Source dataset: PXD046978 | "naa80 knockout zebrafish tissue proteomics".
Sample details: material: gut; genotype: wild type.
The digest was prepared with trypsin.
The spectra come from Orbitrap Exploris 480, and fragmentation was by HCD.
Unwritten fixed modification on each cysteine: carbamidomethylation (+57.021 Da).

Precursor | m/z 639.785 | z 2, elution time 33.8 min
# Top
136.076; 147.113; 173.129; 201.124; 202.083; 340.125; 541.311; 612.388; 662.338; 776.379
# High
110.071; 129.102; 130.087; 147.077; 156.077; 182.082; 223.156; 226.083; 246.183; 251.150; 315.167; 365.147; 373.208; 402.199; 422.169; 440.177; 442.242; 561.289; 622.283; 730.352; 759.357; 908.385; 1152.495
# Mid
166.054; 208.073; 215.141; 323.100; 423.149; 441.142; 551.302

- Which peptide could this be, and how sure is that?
  [-17.0265]-QNNYNTGEEVK (very strong)

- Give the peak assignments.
  129.102 y1-H2O, 130.087 y1-NH3, 136.076 immonium Y, 147.113 y1, 208.073 b2-H2O, 226.083 b2, 246.183 y2, 323.100 b3-NH3, 340.125 b3, 561.289 y5, 662.338 y6, 759.357 y7-NH3, 776.379 y7

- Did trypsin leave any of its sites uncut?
  No missed cleavages.

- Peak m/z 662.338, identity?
  m/z 662.338 corresponds to y6, i.e. the last 6 residues (TGEEVK), charge 1+.

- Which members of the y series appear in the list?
  y1, y2, y5, y6 and y7.

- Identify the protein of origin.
  Complement C3a.1 precursor (c3a.1, A0A8M1P7C1), residues 558 to 568.